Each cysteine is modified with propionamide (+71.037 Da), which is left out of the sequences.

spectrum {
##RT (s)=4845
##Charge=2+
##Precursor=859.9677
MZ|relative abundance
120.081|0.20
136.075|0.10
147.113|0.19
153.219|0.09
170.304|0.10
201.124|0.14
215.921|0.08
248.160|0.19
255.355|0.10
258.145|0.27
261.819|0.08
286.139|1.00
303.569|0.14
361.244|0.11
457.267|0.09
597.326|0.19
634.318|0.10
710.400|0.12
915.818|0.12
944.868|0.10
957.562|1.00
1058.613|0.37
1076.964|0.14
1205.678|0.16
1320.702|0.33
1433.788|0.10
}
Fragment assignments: 120.081: imm(F), 147.113: y1, 248.160: y2, 258.145: a3, 286.139: b3, 361.244: y3, 597.326: internal-PGSELL, 957.562: y9, 1058.613: y10, 1205.678: y11, 1320.702: y12, 1433.788: y13
Leading candidate: DGIIDFTPGSELLITK
Probability correct: 99%
Other possibilities: none found
Calculated mass: 1717.9138 Da
Intensity explained: 74%
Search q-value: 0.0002
Source protein: Unconventional myosin-Ic (MYO1C, Q27966)
Residues the ladder does not order: D1-I3, P8-L13

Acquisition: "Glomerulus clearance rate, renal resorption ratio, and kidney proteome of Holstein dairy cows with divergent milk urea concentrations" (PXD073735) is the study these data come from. The sample is from Bos taurus. Sample details: strain: German Holstein; material: kidney cortex and medulla; medium: total mixed ration, 15% crude protein. Protease for the digest: trypsin. Acquisition instrument: Q Exactive HF.